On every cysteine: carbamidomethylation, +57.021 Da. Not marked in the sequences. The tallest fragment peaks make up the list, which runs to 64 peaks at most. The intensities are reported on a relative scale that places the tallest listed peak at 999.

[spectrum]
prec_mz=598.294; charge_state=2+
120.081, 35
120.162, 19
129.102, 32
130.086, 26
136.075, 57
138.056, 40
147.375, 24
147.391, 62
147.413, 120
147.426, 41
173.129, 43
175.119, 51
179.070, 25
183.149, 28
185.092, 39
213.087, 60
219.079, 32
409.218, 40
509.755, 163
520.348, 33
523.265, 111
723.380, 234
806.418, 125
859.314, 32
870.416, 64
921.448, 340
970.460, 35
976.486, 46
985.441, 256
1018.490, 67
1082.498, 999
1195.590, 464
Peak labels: 120.08 = imm(F), 175.12 = y1, 183.15 = a2, 185.09 = internal-PD-CO, 213.09 = internal-PD, 409.22 = y3, 523.27 = y4, 723.38 = y6, 806.42 = y7-CH4SO, 870.42 = y7, 921.45 = y8-CH4SO, 985.44 = y8, 1082.50 = y9
Candidate peptides:
- LPDM[Oxidation]SLNFSR, probability 0.99
Modifications: oxidation on M4
Molecular formula: C51H82N14O17S
Theoretical neutral mass: 1194.5703 Da
Explained intensity: 64%
Bonds covered: 7 of 9
Precursor neutral mass: 1194.573 Da
Order not shown by the fragments: S5-L6, F8-S9

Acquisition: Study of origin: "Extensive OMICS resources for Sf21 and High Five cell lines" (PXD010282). The study's record names Spodoptera frugiperda and Trichoplusia ni. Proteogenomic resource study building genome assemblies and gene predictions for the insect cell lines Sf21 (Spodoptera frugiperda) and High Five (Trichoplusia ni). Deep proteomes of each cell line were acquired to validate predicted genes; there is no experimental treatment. The sample: strain: High Five; material: cells; extract: tryptic peptides, high pH reversed-phase prefractionated; method: MaxQuant Andromeda peak list, HCD FTMS. Digest: trypsin. Where isotope peaks gave a fragment's charge, it was converted to its singly charged m/z.